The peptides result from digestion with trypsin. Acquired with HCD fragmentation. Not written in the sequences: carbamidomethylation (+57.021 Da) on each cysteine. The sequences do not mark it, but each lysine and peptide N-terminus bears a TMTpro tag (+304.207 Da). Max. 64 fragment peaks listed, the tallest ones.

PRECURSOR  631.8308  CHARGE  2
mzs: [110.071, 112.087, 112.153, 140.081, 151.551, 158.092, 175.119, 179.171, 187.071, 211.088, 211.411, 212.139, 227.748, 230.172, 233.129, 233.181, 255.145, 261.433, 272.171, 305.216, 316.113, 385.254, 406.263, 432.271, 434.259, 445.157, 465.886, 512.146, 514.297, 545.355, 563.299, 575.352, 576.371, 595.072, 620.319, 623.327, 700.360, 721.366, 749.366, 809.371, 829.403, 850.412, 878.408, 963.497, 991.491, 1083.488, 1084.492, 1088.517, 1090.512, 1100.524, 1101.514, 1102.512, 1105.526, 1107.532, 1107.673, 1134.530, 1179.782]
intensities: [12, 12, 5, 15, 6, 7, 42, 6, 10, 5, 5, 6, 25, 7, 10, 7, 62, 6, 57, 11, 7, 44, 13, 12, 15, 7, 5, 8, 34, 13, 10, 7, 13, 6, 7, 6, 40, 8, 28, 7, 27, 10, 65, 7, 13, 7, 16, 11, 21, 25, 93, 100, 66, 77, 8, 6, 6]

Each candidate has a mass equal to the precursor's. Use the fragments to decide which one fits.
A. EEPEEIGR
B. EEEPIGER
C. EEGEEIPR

It's C: EEGEEIPR.

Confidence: 99%
Annotation:
878.408 → b5
255.145 → y2-NH3
272.171 → y2
385.254 → y3
175.119 → y1
700.360 → y6
514.297 → y4
749.366 → b4
829.403 → y7
434.259 → b1
991.491 → b6
406.263 → a1
112.087 → imm(R-NH3)
305.216 → cleaved tag
563.299 → b2
187.071 → internal EG
850.412 → a5
721.366 → a4
158.092 → y1-NH3
620.319 → b3
963.497 → a6
316.113 → internal EGE
445.157 → internal EGEE